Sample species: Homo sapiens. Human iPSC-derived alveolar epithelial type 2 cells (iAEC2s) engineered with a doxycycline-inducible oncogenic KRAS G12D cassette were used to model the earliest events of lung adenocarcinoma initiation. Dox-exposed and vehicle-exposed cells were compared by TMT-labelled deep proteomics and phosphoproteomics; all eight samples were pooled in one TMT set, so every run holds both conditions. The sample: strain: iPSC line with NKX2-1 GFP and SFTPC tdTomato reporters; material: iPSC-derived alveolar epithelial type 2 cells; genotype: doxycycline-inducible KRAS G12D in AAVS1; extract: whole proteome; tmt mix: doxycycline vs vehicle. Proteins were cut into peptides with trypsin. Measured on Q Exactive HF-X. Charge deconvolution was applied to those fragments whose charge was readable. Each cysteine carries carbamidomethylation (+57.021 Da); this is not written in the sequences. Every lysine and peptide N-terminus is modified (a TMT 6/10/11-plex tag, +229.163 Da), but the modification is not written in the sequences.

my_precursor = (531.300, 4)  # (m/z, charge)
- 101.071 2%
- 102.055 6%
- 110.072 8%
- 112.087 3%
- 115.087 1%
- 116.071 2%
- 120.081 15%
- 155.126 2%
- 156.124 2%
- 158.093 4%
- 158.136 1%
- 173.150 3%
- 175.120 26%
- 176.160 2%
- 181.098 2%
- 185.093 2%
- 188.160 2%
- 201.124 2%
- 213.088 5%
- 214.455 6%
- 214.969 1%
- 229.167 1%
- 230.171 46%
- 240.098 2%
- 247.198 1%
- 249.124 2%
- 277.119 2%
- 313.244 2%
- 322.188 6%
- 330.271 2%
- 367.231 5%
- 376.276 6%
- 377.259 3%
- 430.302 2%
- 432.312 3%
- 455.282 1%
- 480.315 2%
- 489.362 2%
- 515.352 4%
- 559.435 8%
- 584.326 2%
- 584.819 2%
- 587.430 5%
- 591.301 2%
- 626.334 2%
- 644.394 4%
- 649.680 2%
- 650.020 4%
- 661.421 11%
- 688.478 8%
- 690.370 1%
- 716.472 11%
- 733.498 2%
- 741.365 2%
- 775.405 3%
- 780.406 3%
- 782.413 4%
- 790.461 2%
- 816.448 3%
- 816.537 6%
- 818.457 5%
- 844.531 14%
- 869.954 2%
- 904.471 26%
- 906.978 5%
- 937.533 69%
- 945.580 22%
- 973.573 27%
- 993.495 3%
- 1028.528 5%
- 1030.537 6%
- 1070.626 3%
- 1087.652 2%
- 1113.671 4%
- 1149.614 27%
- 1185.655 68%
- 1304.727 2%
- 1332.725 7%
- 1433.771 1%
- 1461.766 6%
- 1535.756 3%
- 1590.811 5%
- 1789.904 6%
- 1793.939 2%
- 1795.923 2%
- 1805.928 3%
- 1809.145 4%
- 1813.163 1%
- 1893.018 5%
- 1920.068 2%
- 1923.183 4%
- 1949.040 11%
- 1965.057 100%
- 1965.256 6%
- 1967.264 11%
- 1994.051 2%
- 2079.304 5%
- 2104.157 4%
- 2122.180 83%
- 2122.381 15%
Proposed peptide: KEQEPDFEEKR
How sure: 0.99
Modified residues: only the fixed ones; Chemical formula: C85[13C]12H155N20[15N]3O29; Calculated monoisotopic mass: 2121.1675 Da; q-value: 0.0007; Organism: Homo sapiens; Precursor neutral mass: 2121.171 Da; Order not shown by the fragments: none
Ions assigned: 101.071 immonium Q, 102.055 immonium E, 112.087 immonium R-NH3, 120.081 immonium F, 158.093 y1-NH3, 175.120 y1, 230.171 whole tag, 515.352 y2-NH3, 559.435 a1, 584.326 b6-H2O 2+, 584.819 b6-NH3 2+, 587.430 b1, 644.394 y3-NH3, 661.421 y3, 688.478 a2, 716.472 b2, 790.461 y4, 816.537 a3, 844.531 b3, 937.533 y5, 945.580 a4, 973.573 b4, 1070.626 b5, 1149.614 y7, 1185.655 b6, 1304.727 a7, 1332.725 b7, 1433.771 a8, 1461.766 b8, 1535.756 y10, 1590.811 b9, 2122.180 parent